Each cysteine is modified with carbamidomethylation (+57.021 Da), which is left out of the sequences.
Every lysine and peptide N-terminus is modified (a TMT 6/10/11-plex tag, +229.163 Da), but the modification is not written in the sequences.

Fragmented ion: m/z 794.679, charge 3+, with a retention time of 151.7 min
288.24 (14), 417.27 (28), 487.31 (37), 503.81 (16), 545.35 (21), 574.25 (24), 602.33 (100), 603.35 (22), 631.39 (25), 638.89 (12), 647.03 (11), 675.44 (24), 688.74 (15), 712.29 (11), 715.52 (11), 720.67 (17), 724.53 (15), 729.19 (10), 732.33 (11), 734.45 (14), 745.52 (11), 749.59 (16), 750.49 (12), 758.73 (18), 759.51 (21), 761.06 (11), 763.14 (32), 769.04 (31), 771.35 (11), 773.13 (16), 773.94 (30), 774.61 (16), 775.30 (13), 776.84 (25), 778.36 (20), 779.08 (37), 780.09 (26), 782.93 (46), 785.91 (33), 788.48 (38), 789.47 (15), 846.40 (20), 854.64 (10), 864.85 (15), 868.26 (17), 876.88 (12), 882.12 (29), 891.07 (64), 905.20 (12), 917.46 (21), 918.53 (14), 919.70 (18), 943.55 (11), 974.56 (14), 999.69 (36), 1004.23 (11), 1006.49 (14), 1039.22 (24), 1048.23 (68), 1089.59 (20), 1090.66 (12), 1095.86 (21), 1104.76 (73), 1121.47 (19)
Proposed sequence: AWSTGNCDN(deam)GGDEWGQEIR, 0.85
Mods: deamidation on N9
Molecular formula: C96[13C]4H145N28[15N]O37S
Matched intensity: 53%
Bond coverage: 15 of 18
Protein: Serine/threonine-protein phosphatase CPPED1 (Cpped1, Q66H71)
Protein positions: 48-66
Measured neutral mass: 2381.015 Da
Fragment ions: 288.24 y2, 417.27 y3, 487.31 b2, 545.35 y4, 574.25 b3 or y10++, 602.33 y5, 603.35 y5 isotope, 631.39 y11++, 675.44 b4, 688.74 y12++, 732.33 b5, 769.04 y13++, 771.35 y6-NH3, 788.48 y6, 789.47 y6 isotope, 846.40 b6, 854.64 y15++, 891.07 b14++, 905.20 y16++, 917.46 y7, 918.53 y7 isotope, 974.56 b16-H2O++, 1006.49 b7, 1048.23 b17++, 1089.59 y9, 1090.66 y9 isotope, 1104.76 b18++, 1121.47 b8

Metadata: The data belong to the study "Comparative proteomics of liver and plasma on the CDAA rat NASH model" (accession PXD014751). Derived from Rattus norvegicus. Conditions of this sample: strain: Han Wistar (RjHan:WI); time: 12 weeks on diet; diet: CDAA and CSAA animals mixed in one TMT plex. The protein sample was treated with trypsin for digestion. How were the spectra acquired? On Orbitrap Fusion Lumos, using CID. The fragment scans are low resolution (about ±0.5 m/z).